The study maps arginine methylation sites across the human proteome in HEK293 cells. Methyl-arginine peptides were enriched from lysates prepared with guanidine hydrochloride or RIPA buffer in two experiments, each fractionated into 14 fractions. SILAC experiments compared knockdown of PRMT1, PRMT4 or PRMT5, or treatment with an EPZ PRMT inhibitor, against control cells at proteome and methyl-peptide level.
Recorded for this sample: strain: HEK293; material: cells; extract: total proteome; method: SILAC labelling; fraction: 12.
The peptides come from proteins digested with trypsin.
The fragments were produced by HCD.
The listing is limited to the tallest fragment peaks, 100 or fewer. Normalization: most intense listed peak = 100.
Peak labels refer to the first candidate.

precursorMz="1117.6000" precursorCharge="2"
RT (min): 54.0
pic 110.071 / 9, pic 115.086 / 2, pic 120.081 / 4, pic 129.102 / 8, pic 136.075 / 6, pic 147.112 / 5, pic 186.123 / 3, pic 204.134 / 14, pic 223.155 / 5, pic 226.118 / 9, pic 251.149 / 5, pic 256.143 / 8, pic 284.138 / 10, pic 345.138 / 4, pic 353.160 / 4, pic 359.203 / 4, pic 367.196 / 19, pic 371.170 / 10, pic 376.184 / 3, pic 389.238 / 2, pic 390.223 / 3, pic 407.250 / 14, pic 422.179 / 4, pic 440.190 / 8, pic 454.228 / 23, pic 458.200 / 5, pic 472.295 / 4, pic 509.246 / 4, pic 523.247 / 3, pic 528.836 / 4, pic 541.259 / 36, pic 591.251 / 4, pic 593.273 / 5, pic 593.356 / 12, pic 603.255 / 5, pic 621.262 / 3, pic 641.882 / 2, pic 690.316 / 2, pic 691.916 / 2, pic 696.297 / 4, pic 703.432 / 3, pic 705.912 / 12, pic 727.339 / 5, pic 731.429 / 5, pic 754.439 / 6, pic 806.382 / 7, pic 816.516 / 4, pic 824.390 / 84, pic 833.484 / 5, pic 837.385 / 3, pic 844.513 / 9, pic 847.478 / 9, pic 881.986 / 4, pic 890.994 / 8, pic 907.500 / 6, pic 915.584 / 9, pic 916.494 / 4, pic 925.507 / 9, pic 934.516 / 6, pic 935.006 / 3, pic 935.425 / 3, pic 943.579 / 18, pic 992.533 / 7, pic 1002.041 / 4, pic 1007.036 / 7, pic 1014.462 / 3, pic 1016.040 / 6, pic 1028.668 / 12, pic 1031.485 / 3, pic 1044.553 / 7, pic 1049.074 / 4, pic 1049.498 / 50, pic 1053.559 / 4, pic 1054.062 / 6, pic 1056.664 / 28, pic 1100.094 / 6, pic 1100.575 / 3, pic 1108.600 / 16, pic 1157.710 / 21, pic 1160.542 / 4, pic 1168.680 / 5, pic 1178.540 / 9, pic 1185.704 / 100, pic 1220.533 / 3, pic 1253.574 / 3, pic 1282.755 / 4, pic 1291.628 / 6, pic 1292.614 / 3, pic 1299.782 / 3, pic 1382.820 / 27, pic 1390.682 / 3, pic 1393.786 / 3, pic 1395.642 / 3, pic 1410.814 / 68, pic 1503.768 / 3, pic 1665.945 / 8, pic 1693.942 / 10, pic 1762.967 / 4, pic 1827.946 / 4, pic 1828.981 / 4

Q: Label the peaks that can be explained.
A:
110.07  imm H
129.10  y1-H2O
136.08  imm Y
147.11  y1
186.12  y2-H2O
204.13  y2
223.16  a2
226.12  internal-PQ
251.15  b2
256.14  internal-PW-CO
284.14  internal-PW
353.16  internal-PWS-H2O
367.20  y3
371.17  internal-PWS
389.24  b3-H2O
390.22  b3-NH3
407.25  b3
454.23  y4
458.20  internal-PWSS
509.25  internal-PQPW
523.25  y5-H2O
528.84  b10++
541.26  y5
593.36  b11++
621.26  internal-PWSSY
641.88  b12++
703.43  a7
705.91  b13++
727.34  y6
731.43  b7
754.44  b14++
806.38  y7-H2O
816.52  a8
824.39  y7
844.51  b8
847.48  b15++
881.99  b16-H2O++
890.99  b16++
915.58  a9
925.51  b17-H2O++
934.52  b17++
935.43  y8-NH3
943.58  b9
992.53  y18++
1007.04  b18-H2O++
1016.04  b18++
1028.67  a10
1031.49  y9-H2O
1044.55  b19++
1049.07  y19++
1049.50  y9
1056.66  b10
1108.60  p-H2O++
1157.71  a11
1160.54  y10-H2O
1168.68  b11-NH3
1178.54  y10
1185.70  b11
1282.76  b12
1291.63  y11
1382.82  a13
1390.68  y12
1393.79  b13-NH3
1410.81  b13
1503.77  y13
1665.95  a15
1693.94  b15
1762.97  b16-H2O
1827.95  y17

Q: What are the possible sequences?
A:
1. HLRPGGILVLEPQPWSSYGK [0.99]